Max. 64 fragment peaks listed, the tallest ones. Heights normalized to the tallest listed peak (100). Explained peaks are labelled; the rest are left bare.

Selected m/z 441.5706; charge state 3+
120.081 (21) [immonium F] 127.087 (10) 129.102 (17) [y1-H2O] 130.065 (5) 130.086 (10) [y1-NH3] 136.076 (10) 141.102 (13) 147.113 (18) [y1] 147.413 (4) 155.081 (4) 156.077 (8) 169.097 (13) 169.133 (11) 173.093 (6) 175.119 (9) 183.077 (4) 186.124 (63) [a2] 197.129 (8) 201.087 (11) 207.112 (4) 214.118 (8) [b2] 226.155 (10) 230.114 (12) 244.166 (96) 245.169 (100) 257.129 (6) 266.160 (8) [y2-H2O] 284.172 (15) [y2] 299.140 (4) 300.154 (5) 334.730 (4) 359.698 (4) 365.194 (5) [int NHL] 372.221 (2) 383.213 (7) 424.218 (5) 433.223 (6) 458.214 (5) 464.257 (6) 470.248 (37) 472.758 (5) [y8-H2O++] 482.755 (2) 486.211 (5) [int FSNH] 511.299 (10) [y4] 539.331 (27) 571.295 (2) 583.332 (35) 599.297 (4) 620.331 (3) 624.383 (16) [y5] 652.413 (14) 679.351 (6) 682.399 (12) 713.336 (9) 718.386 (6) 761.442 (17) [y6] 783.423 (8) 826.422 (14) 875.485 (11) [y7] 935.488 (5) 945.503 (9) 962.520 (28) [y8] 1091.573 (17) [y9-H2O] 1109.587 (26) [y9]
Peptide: NVFSNHLNIHK
Probability: 0.99
PTMs: none; Calculated monoisotopic mass: 1321.6891 Da; Intensity explained: 34%; Backbone bonds with an ion: 8 of 10; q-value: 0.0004; From protein: Phosphatidylinositol 5-phosphate 4-kinase type-2 alpha isoform X1 (LOC113493839, A0A7E5VHE1); Measured neutral mass: 1321.690 Da

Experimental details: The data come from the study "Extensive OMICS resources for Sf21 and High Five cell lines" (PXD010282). The study's record names Spodoptera frugiperda and Trichoplusia ni. Conditions of this sample: strain: High Five; material: cells; extract: tryptic peptides, high pH reversed-phase prefractionated; method: MaxQuant Andromeda peak list, HCD FTMS. Proteolysis: trypsin. Fragment m/z values are singly charged equivalents where a charge could be assigned, and as recorded otherwise.